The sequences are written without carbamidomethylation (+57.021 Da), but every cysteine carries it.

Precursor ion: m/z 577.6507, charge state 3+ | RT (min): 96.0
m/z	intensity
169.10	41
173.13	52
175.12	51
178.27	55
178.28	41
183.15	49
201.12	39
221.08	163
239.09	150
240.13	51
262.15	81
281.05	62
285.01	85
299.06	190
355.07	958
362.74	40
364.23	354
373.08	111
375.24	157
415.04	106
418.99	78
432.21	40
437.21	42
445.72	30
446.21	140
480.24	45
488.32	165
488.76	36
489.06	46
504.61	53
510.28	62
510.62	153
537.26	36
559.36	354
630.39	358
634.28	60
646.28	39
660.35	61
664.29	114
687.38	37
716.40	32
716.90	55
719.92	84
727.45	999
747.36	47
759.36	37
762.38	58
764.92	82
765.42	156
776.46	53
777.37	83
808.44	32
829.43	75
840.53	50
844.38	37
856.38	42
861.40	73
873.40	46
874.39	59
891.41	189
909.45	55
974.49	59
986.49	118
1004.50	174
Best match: LSPLDNINLPAALLSR, carrying an aluminium ion in place of three protons (+23.958 Da) at an undetermined site (0.90)
Assigned peaks:
169.10	41	internal PA
173.13	52	a2
175.12	51	y1
178.27	55	?
178.28	41	?
183.15	49	?
201.12	39	b2
221.08	163	?
239.09	150	?
240.13	51	internal PAA
262.15	81	y2
281.05	62	?
285.01	85	?
299.06	190	?
355.07	958	?
362.74	40	?
364.23	354	y7^2+
373.08	111	?
375.24	157	y3
415.04	106	?
418.99	78	?
432.21	40	?
437.21	42	?
445.72	30	?
446.21	140	?
480.24	45	?
488.32	165	y4
488.76	36	?
489.06	46	?
504.61	53	?
510.28	62	?
510.62	153	?
537.26	36	?
559.36	354	y5
630.39	358	y6
634.28	60	?
646.28	39	b6-18
660.35	61	?
664.29	114	b6
687.38	37	?
716.40	32	?
716.90	55	?
719.92	84	?
727.45	999	y7
747.36	47	?
759.36	37	b7-18
762.38	58	?
764.92	82	?
765.42	156	?
776.46	53	?
777.37	83	b7
808.44	32	?
829.43	75	?
840.53	50	y8
844.38	37	?
856.38	42	?
861.40	73	?
873.40	46	b8-18
874.39	59	b8-17
891.41	189	b8
909.45	55	?
974.49	59	?
986.49	118	b9-18
1004.50	174	b9

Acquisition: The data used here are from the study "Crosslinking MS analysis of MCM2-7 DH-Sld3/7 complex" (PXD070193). Sample: Saccharomyces cerevisiae. The sample: run type: fraction series; material: purified MCM2-7 double hexamer-Sld3/Sld7 protein complex; treatment: BS3 crosslinking; dose: 5 mM BS3; extract: tryptic peptides, size exclusion enriched crosslinked peptides; fraction: SEC fraction 10. The sample was digested using trypsin. Instrument used: Orbitrap Fusion Lumos.